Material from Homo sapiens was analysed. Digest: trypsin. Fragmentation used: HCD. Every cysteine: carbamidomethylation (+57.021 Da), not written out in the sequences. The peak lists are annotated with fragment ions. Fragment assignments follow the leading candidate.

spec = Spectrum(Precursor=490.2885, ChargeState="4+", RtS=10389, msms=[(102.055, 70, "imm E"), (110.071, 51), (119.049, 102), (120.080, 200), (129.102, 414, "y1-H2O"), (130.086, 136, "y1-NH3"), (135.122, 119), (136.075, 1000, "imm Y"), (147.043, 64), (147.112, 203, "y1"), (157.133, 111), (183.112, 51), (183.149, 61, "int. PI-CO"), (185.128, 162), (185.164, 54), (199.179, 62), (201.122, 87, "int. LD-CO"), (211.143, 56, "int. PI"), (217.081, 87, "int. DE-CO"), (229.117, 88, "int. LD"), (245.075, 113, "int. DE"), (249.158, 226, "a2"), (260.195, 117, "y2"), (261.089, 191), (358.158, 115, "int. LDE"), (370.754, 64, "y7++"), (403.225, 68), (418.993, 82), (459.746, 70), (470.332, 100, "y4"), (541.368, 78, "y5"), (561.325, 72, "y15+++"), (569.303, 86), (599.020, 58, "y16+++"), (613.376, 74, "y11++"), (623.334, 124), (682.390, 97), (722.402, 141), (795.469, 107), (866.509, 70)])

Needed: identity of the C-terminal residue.
K, that is, lysine.

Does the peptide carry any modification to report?
No modifications to list.

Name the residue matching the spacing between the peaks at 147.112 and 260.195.
The gap equals 113.083 and corresponds to leucine or isoleucine (L/I), which has a residue mass of 113.084.

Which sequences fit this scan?
YLDEIVKEVEAKAPILK (probable)

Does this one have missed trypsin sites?
2, namely after K7 and K12.

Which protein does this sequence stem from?
Nucleoprotein TPR (TPR, P12270), residues 422 to 438.